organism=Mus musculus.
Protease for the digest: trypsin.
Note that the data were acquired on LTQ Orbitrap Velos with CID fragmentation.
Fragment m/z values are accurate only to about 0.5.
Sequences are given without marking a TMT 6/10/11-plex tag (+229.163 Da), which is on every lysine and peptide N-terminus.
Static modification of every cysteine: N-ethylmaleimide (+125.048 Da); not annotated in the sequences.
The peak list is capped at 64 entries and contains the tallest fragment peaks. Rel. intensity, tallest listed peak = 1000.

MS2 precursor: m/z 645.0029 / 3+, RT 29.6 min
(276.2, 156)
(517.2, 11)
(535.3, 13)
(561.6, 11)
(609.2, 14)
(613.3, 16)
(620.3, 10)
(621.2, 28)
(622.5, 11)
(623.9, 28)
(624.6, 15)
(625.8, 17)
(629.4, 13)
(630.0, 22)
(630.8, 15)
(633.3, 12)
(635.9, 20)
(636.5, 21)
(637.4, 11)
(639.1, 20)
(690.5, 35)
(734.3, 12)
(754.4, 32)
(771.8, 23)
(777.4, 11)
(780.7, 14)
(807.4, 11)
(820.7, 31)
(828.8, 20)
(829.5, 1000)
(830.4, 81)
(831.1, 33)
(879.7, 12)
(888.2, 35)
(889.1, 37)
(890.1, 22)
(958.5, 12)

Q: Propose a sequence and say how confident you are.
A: {"NFSWKEEYDTR": "95%"}

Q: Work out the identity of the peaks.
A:
mz,ion
276.2,y(2)
690.5,b(7)^2
771.8,b(8)^2
829.5,b(9)^2
639.1,p-H2O^3

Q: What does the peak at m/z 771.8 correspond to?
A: The signal at m/z 771.8 is annotated b(8)^2: the first 8 residues (NFSWKEEY), charge 2+.

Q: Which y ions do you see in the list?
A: y2.

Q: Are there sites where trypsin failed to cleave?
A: 1; cleavage was missed after K5.

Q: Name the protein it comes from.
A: DnaJ homolog subfamily C member 21 (Dnajc21, E9Q8D0), residues 163 to 173.